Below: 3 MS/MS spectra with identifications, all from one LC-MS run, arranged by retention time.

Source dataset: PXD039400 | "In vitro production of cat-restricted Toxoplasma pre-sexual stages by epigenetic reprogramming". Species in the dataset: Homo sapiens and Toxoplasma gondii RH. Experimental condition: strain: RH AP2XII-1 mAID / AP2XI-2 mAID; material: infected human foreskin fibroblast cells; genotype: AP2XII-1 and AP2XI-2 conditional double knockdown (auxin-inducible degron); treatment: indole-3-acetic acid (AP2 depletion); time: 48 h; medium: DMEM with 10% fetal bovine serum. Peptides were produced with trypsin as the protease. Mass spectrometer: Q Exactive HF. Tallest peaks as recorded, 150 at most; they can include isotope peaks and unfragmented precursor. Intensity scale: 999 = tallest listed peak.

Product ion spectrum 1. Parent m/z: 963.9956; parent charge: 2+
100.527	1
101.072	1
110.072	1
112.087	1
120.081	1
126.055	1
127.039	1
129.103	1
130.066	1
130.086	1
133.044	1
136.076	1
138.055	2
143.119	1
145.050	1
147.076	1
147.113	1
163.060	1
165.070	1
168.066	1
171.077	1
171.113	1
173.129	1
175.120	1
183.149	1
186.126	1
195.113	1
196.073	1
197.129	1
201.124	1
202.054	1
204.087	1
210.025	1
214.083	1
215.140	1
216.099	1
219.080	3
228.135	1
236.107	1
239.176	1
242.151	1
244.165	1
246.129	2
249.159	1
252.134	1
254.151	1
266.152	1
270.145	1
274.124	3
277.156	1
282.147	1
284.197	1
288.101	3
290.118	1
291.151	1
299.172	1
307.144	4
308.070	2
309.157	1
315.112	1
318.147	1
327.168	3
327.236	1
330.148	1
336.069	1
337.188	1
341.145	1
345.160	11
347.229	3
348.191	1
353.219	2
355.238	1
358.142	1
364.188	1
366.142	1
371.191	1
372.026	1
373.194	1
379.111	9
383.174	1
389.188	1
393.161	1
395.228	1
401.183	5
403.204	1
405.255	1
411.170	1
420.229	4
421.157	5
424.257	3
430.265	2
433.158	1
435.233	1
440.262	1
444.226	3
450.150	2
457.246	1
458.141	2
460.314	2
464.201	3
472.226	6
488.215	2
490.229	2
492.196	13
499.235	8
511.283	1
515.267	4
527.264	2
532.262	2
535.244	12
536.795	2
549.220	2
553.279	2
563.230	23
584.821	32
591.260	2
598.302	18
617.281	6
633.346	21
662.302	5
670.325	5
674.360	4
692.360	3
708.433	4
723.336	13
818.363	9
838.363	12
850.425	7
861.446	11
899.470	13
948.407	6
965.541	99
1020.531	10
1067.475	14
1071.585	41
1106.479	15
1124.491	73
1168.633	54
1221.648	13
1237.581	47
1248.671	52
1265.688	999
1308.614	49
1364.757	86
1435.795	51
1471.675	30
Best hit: AM(ox)C(cam)LAVPPPISTQEAVAR
P(correct): 0.90
Fragment annotation: y1 +R at 175.120, y8 at 861.446, y10 +PI at 1071.585, y11 +P at 1168.633, y11^2 at 584.821, y12 +P at 1265.688, y12^2 at 633.346, y13 +V at 1364.757, y14 +A at 1435.795, b2 +AM(ox) at 219.080, b3 +C(cam) at 379.111, b4 +L at 492.196, b5 +A at 563.230, b6 +V at 662.302, y12-NH3 at 1248.671, b3-CH4SO at 315.112, b5-CH4SO at 499.235, b6-CH4SO at 598.302, a4 at 464.201, internal AV-CO at 143.119, internal AV at 171.113, internal IS-CO at 173.129, internal PP at 195.113, internal VP at 197.129, internal IS at 201.124, internal AVA at 242.151, internal C(cam)L-CO at 246.129, internal C(cam)L at 274.124, internal LAV at 284.197, internal C(cam)LA at 345.160, internal EAVA at 371.191, internal PPIS at 395.228, internal M(ox)C(cam)L at 421.157, internal C(cam)LAV at 444.226, Q immonium at 101.072, R-NH3 immonium at 112.087, C(cam) immonium at 133.044

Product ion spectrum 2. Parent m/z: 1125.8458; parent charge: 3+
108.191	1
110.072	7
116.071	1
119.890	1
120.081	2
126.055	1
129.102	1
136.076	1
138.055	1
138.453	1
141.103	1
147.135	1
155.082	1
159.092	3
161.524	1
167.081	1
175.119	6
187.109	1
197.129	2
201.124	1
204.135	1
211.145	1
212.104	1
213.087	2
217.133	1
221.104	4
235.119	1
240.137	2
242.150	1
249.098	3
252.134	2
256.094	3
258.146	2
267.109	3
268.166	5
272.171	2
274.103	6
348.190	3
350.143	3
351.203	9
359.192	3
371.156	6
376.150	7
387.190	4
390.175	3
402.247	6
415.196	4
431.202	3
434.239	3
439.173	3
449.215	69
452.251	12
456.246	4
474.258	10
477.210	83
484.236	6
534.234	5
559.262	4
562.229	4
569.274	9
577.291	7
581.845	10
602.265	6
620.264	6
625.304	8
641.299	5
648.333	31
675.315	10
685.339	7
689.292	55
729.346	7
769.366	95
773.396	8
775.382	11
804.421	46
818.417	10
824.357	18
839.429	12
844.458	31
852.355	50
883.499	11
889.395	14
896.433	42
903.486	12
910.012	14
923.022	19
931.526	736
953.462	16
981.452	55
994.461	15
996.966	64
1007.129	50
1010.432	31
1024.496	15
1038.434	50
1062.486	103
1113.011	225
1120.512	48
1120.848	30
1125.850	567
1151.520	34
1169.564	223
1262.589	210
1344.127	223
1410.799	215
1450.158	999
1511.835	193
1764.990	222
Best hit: (pyro)-QVEHPDYWLTMSNPWEIERPDC(cam)TYAVR
P(correct): 0.90
Fragment annotation: y1 +R at 175.119, y6 at 769.366, y8 +PD at 981.452, y9^2 +R at 569.274, y14^2 at 896.433, y15^2 +N at 953.462, y16^2 +S at 996.966, y17^2 +M at 1062.486, y18^2 +T at 1113.011, y19^2 +L at 1169.564, y20^2 +W at 1262.589, y21^2 +Y at 1344.127, y23^2 +PD at 1450.158, b4 at 477.210, b6 +PD at 689.292, b7 +Y at 852.355, b8 +W at 1038.434, b9 +L at 1151.520, y9-NH3 at 1120.512, a4 at 449.215, a7 at 824.357, prec^3 at 1125.850, internal NP at 212.104, internal PD at 213.087, internal HP at 235.119, internal EH-H2O at 249.098, internal EH at 267.109, internal PDY at 376.150, internal PDYW at 562.229, internal PDYWL at 675.315, H immonium at 110.072, Y immonium at 136.076, W immonium at 159.092
Likely also present: ASDLPPGVTPTGVLVVEVDNLR, 2+, precursor 1124.62. Ions: b3 at 274.103, b4 at 387.190, y3 at 402.247, y7 at 844.458, y13 at 1410.799, y17 at 1764.990

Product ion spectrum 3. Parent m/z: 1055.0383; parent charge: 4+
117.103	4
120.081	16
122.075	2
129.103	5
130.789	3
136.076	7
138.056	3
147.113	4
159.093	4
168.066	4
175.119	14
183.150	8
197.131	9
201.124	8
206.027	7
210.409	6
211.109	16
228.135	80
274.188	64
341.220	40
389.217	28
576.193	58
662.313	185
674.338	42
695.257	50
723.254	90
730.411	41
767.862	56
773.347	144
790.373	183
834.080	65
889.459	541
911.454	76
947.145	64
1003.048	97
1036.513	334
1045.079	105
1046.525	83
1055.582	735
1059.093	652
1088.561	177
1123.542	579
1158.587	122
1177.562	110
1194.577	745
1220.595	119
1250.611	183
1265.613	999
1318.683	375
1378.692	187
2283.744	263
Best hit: VQLPVIGEKDKHDILNFGIPM(ox)GC(cam)NFIAASFVQSADDVR
P(correct): 0.90
Fragment annotation: y1 +R at 175.119, y2 +V at 274.188, y3 +D at 389.217, y6 +SAD at 662.313, y7 +Q at 790.373, y9 +FV at 1036.513, y10 +S at 1123.542, y11 +A at 1194.577, y12 +A at 1265.613, y13 +I at 1378.692, b2 +VQ at 228.135, b3 +L at 341.220, b19^2 at 1059.093, b25^3 at 947.145, y7-NH3 at 773.347, y11-NH3 at 1177.562, b2-NH3 at 211.109, internal PV at 197.131, internal PM(ox)GC(cam)N at 576.193, F immonium at 120.081